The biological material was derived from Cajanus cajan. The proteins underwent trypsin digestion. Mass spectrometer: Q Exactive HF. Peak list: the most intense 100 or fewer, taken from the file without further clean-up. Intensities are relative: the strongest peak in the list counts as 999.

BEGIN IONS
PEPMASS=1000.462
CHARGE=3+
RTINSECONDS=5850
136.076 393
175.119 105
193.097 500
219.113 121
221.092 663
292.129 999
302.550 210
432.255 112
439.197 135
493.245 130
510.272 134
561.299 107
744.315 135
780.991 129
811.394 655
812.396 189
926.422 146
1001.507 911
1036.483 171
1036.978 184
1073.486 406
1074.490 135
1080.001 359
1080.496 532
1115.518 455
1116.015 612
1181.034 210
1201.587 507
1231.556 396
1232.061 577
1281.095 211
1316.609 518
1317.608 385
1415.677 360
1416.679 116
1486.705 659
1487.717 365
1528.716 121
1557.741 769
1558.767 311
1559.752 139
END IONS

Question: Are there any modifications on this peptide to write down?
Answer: Negative.

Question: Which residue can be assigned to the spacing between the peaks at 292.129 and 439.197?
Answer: Delta = 147.068; match: phenylalanine (F) (residue mass 147.068).

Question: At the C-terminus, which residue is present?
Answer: R, arginine.

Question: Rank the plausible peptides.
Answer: GYAFVTMASGEEAQAAVDKFDSYELSGR (99%)

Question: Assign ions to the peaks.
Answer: 136.076 immonium Y, 175.119 y1, 193.097 a2, 219.113 internal-AF, 221.092 b2, 292.129 b3, 432.255 y4, 439.197 b4, 561.299 y5, 811.394 y7, 812.396 y7 M+1, 926.422 y8, 1036.483 y19++, 1036.978 y19++ M+1, 1073.486 y9, 1074.490 y9 M+1, 1080.001 y20++, 1080.496 y20++ M+1, 1115.518 y21++, 1116.015 y21++ M+1, 1181.034 y22++, 1201.587 y10, 1231.556 y23++, 1232.061 y23++ M+1, 1281.095 y24++, 1316.609 y11, 1317.608 y11 M+1, 1415.677 y12, 1416.679 y12 M+1, 1486.705 y13, 1487.717 y13 M+1, 1557.741 y14